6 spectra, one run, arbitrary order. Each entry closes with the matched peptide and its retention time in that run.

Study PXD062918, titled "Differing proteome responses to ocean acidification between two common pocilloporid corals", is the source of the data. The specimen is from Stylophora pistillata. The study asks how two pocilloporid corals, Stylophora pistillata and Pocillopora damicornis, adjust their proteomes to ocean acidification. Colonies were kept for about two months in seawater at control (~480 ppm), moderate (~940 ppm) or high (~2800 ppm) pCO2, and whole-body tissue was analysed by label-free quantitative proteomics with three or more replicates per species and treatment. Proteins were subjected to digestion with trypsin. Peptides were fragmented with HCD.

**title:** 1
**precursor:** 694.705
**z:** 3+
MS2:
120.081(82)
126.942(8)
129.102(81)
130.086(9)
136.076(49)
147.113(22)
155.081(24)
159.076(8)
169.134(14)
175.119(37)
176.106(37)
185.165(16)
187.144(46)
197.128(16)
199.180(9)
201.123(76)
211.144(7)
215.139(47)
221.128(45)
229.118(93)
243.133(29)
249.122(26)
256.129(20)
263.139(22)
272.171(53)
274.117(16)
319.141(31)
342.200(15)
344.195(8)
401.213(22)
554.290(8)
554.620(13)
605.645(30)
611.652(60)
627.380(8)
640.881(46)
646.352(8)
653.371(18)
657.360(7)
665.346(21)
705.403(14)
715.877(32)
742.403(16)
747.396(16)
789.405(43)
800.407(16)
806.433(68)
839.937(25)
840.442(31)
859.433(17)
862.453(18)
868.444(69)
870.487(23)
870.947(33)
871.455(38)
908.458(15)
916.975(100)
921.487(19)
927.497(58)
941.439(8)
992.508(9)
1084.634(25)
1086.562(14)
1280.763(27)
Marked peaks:
175.119	y1
401.213	y3
627.380	y5
742.403	y6
1084.634	y9
1280.763	y11
640.881	y11^2
705.403	y12^2
806.433	y14^2
870.947	y15^2
927.497	y16^2
229.118	b2
342.200	b3
201.123	a2
871.455	y15^2 13C
ID: VELESDEPVTIKDLLPER (secure, 99%)
RT: 63.0 min

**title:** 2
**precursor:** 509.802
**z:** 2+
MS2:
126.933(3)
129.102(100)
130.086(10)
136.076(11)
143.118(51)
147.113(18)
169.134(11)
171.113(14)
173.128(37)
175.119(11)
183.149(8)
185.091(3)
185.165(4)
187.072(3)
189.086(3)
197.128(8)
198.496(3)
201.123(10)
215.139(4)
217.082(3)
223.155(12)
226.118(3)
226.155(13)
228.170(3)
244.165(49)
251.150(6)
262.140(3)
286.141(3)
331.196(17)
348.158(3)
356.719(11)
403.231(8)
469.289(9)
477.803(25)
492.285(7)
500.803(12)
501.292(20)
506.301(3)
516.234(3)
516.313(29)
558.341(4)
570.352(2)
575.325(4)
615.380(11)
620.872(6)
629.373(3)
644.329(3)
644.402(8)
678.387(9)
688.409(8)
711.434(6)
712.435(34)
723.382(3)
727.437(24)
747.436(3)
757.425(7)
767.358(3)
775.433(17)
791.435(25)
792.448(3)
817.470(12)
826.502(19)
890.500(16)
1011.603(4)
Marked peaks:
147.113	y1
244.165	y2
331.196	y3
644.402	y6
791.435	y7
890.500	y8
228.170	b2
575.325	b5
688.409	b6
775.433	b7
129.102	y1-H2O
130.086	y1-NH3
226.155	y2-H2O
727.437	y7-CH4SO
826.502	y8-CH4SO
757.425	b7-H2O
477.803	parent-CH4SO^2
500.803	parent-H2O^2
501.292	parent-NH3^2
348.158	int. M[+15.9949]SL
ID: KVM[+15.9949]SLLSPK (secure, 99%)
RT: 13.3 min

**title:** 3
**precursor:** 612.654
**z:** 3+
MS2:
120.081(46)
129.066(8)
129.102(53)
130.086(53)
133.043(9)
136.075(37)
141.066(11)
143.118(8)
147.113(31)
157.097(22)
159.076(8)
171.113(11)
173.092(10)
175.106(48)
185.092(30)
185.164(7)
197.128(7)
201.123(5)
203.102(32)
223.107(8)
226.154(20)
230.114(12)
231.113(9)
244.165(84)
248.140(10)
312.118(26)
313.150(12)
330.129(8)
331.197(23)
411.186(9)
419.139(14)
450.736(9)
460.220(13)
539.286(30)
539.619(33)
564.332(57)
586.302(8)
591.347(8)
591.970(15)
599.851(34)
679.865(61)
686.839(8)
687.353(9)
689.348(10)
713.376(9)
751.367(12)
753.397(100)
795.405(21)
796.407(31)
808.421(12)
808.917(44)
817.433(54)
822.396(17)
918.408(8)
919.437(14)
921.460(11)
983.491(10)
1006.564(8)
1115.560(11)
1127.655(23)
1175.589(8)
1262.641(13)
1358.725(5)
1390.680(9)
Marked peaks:
147.113	y1
244.165	y2
331.197	y3
1127.655	y10
564.332	y10^2
599.851	y11^2
1358.725	y12
679.865	y12^2
753.397	y13^2
817.433	y14^2
203.102	b2
129.102	y1-H2O
130.086	y1-NH3
226.154	y2-H2O
157.097	y3-H2O^2
808.421	y14-H2O^2
808.917	y14-NH3^2
185.092	b2-H2O
313.150	b3-H2O
460.220	b4-H2O
175.106	a2
230.114	int. TQ
120.081	immonium F
133.043	immonium C(cam)
136.075	immonium Y
ID: TTQFC[+57.0215]APGRPIIYSPK (secure, 99%)
RT: 50.8 min

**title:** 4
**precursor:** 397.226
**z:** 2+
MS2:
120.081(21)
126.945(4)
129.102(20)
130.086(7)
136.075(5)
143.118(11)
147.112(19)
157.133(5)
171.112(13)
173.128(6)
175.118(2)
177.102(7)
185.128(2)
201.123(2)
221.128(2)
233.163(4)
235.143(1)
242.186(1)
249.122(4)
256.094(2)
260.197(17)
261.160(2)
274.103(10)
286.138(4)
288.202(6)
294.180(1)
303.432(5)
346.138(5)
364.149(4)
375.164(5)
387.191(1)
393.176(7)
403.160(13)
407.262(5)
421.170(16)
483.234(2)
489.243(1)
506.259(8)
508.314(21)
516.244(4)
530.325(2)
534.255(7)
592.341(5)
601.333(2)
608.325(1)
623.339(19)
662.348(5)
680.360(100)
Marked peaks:
147.112	y1
260.197	y2
407.262	y3
508.314	y4
623.339	y5
680.360	y6
171.112	b2
286.138	b3
387.191	b4
534.255	b5
129.102	y1-H2O
130.086	y1-NH3
242.186	y2-H2O
662.348	y6-H2O
516.244	b5-H2O
143.118	a2
506.259	a5
221.128	int. TF-CO
233.163	int. FI-CO
249.122	int. TF
256.094	int. GDT-H2O
261.160	int. FI
274.103	int. GDT
346.138	int. DTF-H2O
364.149	int. DTF
421.170	int. GDTF
120.081	immonium F
ID: LGDTFIK (secure, 98%)
RT: 26.1 min

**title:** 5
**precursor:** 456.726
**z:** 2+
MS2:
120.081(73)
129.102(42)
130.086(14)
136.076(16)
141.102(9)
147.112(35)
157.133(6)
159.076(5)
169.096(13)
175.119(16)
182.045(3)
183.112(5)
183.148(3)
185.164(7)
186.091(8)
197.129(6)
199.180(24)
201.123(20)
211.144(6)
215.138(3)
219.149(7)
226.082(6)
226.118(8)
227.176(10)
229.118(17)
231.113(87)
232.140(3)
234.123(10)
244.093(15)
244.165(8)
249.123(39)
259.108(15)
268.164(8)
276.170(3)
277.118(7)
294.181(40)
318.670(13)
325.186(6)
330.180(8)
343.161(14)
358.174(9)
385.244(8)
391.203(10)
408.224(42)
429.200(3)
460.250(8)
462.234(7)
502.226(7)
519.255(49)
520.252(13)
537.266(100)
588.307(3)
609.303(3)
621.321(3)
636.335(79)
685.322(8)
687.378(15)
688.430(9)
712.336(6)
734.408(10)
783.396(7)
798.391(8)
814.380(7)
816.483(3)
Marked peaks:
147.112	y1
294.181	y2
408.224	y3
537.266	y4
636.335	y5
318.670	y5^2
783.396	y6
277.118	b2
129.102	y1-H2O
130.086	y1-NH3
276.170	y2-H2O
519.255	y4-H2O
259.108	b2-H2O
358.174	b3-H2O
249.123	a2
201.123	int. VE-CO
226.082	int. EN-H2O
229.118	int. VE
244.093	int. EN
343.161	int. VEN
120.081	immonium F
ID: EFVENFK (secure, 99%)
RT: 25.6 min

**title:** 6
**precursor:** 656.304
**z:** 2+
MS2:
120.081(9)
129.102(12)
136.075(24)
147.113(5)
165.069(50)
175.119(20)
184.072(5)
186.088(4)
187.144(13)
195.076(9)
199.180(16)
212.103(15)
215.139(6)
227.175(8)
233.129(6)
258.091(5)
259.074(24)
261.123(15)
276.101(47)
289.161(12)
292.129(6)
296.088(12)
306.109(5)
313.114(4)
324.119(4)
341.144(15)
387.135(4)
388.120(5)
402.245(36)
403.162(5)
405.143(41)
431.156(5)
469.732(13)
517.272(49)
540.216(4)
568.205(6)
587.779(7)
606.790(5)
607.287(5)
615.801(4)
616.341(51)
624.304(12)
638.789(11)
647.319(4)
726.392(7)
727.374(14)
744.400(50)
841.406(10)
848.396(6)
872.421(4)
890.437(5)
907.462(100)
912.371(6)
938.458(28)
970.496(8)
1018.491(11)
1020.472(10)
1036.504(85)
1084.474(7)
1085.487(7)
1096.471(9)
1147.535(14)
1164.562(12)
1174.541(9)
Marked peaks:
175.119	y1
289.161	y2
402.245	y3
517.272	y4
616.341	y5
744.400	y6
907.462	y7
1036.504	y8
1164.562	y9
276.101	b2
405.143	b3
568.205	b4
726.392	y6-H2O
727.374	y6-NH3
890.437	y7-NH3
1018.491	y8-H2O
1147.535	y9-NH3
212.103	b2-CH4SO
258.091	b2-H2O
259.074	b2-NH3
341.144	b3-CH4SO
387.135	b3-H2O
388.120	b3-NH3
624.304	parent-CH4SO^2
292.129	int. YQ
136.075	immonium Y
ID: M[+15.9949]QEYQVDLNR (secure, 99%)
RT: 21.8 min